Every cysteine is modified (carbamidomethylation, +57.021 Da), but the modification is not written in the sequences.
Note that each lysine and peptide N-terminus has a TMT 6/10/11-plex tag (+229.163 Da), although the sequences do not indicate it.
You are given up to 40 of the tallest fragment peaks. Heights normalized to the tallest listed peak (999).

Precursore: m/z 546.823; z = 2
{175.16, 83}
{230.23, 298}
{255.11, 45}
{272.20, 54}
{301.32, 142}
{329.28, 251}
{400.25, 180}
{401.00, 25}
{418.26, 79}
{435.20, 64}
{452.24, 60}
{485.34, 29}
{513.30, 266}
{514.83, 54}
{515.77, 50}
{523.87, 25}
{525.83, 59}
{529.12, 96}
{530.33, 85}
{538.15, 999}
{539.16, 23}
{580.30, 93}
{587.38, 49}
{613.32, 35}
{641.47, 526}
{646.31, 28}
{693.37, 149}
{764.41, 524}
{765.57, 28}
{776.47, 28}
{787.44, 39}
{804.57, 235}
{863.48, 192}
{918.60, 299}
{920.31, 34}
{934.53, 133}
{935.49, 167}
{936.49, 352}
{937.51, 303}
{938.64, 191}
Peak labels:
175.16  y1 +R
452.24  y3 +YN
580.30  y4 +Q
693.37  y5 +L
764.41  y6 +A
329.28  b1 +V
400.25  b2 +A
513.30  b3 +L
641.47  b4 +Q
804.57  b5 +Y
918.60  b6 +N
272.20  y2-NH3
435.20  y3-NH3
787.44  b5-NH3
301.32  a1
485.34  a3
776.47  a5
538.15  precursor-H2O++
765.57  y6 iso1
Leading candidate: VALQYNR (0.99)
PTMs: only the fixed ones
Matched intensity: 64%
Backbone bonds with an ion: 6 of 6
Taxon: Paratrimastix pyriformis
Observed mass: 1091.631 Da
Residues the ladder does not order: none

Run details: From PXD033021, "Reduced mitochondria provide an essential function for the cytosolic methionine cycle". Sample source (organism): Paratrimastix pyriformis. Conditions of this sample: material: cells; tmt channels: differential centrifugation subcellular fractions (LOPIT). Enzymatic digestion was performed using trypsin. MS instrument: Orbitrap Fusion | fragmentation: CID. Fragment m/z values are accurate only to about 0.5.